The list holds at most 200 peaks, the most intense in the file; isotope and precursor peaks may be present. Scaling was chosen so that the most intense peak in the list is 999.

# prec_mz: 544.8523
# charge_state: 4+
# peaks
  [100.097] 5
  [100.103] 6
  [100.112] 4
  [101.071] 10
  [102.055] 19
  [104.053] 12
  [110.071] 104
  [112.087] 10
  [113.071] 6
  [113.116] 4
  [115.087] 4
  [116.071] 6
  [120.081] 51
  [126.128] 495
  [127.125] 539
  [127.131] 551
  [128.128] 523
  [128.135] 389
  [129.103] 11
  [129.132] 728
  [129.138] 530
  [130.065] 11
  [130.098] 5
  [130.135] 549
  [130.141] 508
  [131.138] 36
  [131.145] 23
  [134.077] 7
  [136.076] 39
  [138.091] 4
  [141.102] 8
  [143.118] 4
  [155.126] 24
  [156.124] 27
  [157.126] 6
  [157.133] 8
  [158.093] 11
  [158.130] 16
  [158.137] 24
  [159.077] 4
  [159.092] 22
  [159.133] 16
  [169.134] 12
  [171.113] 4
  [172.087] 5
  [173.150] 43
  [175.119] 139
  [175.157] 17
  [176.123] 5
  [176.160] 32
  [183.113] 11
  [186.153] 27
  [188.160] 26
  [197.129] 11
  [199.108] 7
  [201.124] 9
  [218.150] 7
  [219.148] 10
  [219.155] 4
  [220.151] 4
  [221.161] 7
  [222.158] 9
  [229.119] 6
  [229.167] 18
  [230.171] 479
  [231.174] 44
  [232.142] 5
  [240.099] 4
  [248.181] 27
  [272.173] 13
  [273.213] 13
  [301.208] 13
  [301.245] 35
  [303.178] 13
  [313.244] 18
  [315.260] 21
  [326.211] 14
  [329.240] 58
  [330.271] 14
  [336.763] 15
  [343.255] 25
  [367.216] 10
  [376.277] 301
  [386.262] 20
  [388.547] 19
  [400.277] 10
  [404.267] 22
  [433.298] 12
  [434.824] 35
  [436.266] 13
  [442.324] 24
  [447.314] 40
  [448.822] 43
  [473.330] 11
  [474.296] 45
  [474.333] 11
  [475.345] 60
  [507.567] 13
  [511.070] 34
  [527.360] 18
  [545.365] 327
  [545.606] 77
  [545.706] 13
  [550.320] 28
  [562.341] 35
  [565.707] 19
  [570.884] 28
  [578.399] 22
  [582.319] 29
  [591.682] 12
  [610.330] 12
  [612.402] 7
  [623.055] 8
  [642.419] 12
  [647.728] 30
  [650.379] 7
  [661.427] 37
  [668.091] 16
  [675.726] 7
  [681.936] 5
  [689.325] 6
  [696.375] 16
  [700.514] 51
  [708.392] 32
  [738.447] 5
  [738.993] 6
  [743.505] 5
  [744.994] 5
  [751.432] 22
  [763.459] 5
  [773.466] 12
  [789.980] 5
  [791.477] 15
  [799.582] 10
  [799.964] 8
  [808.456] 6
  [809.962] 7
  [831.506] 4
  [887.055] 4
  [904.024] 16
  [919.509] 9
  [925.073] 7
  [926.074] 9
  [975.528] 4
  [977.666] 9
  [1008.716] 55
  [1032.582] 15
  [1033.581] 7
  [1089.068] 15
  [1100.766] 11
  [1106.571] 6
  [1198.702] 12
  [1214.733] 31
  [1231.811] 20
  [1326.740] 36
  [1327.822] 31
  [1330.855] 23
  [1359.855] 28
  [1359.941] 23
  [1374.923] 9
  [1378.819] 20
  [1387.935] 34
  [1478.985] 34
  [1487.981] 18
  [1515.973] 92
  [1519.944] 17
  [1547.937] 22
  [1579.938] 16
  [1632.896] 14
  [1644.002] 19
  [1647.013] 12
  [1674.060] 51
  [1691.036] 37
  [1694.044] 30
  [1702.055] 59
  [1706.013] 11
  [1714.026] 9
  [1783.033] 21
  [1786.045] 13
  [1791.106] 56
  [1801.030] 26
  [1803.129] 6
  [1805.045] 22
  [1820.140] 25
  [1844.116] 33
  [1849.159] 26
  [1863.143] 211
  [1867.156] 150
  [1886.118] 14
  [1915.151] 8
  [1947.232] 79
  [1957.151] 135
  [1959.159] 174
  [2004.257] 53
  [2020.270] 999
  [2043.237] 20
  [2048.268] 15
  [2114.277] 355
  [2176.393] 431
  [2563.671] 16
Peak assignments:
- y(1), 376.28
- y(2), 475.35
- y(3), 661.43
- y(5), 919.51
- b(1), 329.24
- b(2), 442.32
- b(3), 799.58
- b(7), 1515.97
- b(8), 1702.06
- a(1), 301.25
- a(7), 1487.98
- a(8), 1674.06
- prec, 2176.39
- immonium E, 102.06
- immonium W, 159.09
- tag ion, 230.17
- reporter ion, 126.13
- reporter ion, 127.13
- reporter ion, 127.13
- reporter ion, 128.13
- reporter ion, 128.14
- reporter ion, 129.13
- reporter ion, 129.14
- reporter ion, 130.14
- reporter ion, 130.14
- reporter ion, 131.14
- reporter ion, 131.15
- tag ion M+1, 231.17
Candidates, best first:
  [TMT6plex]-VIK[TMT6plex]TK[TMT6plex]EEWVK[TMT6plex]: very likely
Elemental formula: C91[13C]16H178N18[15N]4O24
Taxon: Homo sapiens

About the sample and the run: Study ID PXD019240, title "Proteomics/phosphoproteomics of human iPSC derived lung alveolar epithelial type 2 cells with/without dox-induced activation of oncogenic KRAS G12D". Species of origin: Homo sapiens. Sample conditions: strain: iPSC line with NKX2-1 GFP and SFTPC tdTomato reporters; material: iPSC-derived alveolar epithelial type 2 cells; genotype: doxycycline-inducible KRAS G12D in AAVS1; extract: whole proteome; tmt mix: doxycycline vs vehicle. Proteins were proteolysed with trypsin. Spectrometer: Q Exactive HF-X. Fragment peaks have been charge-reduced to 1+ wherever their charge could be determined.